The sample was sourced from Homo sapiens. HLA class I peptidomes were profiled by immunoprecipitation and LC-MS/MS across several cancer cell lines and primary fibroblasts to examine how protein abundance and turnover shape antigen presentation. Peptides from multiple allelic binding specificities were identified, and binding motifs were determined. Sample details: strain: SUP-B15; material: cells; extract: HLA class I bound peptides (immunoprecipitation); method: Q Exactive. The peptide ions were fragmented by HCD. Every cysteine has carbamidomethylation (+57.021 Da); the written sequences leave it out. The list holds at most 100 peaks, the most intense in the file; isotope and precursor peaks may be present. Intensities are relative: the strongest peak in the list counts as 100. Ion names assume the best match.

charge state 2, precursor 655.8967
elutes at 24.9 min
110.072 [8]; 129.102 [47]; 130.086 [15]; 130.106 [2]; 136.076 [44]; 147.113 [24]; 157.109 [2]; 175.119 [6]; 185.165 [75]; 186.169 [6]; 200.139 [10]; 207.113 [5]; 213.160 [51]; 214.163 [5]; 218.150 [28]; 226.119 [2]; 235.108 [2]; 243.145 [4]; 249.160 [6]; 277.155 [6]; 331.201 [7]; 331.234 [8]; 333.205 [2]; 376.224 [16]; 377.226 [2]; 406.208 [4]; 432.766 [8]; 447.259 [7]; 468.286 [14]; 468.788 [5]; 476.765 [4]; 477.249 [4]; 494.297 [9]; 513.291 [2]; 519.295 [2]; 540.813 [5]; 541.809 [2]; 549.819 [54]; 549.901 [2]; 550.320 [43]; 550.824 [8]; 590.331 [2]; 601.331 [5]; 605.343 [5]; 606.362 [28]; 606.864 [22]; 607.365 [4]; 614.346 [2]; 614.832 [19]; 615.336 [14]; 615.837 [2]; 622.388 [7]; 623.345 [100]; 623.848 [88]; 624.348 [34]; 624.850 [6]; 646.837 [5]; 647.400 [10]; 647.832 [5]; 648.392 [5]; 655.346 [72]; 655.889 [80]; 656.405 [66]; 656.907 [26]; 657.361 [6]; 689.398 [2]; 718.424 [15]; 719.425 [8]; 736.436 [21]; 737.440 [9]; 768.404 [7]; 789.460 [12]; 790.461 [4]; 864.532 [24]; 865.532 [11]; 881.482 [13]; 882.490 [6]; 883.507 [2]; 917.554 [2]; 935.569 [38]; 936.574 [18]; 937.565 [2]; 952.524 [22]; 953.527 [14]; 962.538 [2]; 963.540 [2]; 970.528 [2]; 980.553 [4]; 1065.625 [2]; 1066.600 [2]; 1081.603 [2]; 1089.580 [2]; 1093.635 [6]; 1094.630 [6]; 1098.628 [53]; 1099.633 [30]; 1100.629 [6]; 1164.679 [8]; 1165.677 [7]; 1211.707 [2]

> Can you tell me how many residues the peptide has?
The peptide is 11 residues long.

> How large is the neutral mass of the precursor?
M = (m/z − 1.00728) × 2 = 1309.779 Da.

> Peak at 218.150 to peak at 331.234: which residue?
A gap of 113.084 fits leucine or isoleucine (L/I), residue mass 113.084.

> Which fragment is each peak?
mz,ion
129.102,y1-H2O
130.086,y1-NH3
130.106,y1-H2O isotope
136.076,Y immonium
147.113,y1
185.165,a2
186.169,a2 isotope
200.139,y2-H2O
207.113,internal YA-CO
213.160,b2
214.163,b2 isotope
218.150,y2
235.108,internal YA
243.145,internal KN
249.160,internal LY-CO
277.155,internal LY
331.234,y3
376.224,b3
377.226,b3 isotope
406.208,internal NKY
432.766,y7++
447.259,b4
468.286,y8++
468.788,y8++ isotope
477.249,internal YAKN
494.297,y4
519.295,internal NKYL
549.819,y9++
550.320,y9++ isotope
550.824,y9++ 2nd isotope
606.362,y10++
606.864,y10++ isotope
607.365,y10++ 2nd isotope
622.388,y5
689.398,b6
736.436,y6
737.440,y6 isotope
864.532,y7
865.532,y7 isotope
935.569,y8
936.574,y8 isotope
962.538,b8-H2O
963.540,b8-NH3
980.553,b8
1081.603,y9-NH3
1093.635,b9
1094.630,b9 isotope
1098.628,y9
1099.633,y9 isotope
1100.629,y9 2nd isotope
1164.679,b10
1165.677,b10 isotope
1211.707,y10

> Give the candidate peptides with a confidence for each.
VLYAKNKYLAK
Probability: 99%

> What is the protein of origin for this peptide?
Protein arginine N-methyltransferase 3 (PRMT3, O60678), residues 344 to 354.

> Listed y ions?
y1, y2, y3, y4, y5, y6, y7, y8, y9 and y10.

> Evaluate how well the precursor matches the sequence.
Against the calculated m/z of 655.8952, the error is +2.3 ppm.